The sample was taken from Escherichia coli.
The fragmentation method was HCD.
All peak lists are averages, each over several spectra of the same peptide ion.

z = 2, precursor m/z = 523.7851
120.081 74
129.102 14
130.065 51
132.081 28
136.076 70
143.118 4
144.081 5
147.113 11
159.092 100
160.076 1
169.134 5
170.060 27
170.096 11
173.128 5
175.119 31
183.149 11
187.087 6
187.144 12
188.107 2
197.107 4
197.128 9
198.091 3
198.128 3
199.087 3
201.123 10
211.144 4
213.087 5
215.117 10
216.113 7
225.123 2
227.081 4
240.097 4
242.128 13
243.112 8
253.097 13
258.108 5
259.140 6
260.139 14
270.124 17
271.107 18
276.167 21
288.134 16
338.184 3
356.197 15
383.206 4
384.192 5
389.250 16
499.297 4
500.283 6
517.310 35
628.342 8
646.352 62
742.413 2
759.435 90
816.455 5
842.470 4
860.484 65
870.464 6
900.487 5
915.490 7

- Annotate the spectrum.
  - 175.119: y1
- 276.167: y2
- 389.250: y3
- 517.310: y4
- 646.352: y5
- 759.435: y6
- 860.484: y7
- 288.134: b2
- 259.140: y2-NH3
- 499.297: y4-H2O
- 500.283: y4-NH3
- 628.342: y5-H2O
- 742.413: y6-NH3
- 842.470: y7-H2O
- 270.124: b2-H2O
- 383.206: b3-H2O
- 260.139: a2
- 240.097: internal-EQ-H2O
- 258.108: internal-EQ
- 159.092: W immonium

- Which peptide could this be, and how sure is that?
  WTIEQITR
Match confidence: 99%

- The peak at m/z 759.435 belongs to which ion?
  m/z 759.435: y6, the last 6 residues (IEQITR), charge 1+.

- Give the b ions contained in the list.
  b2.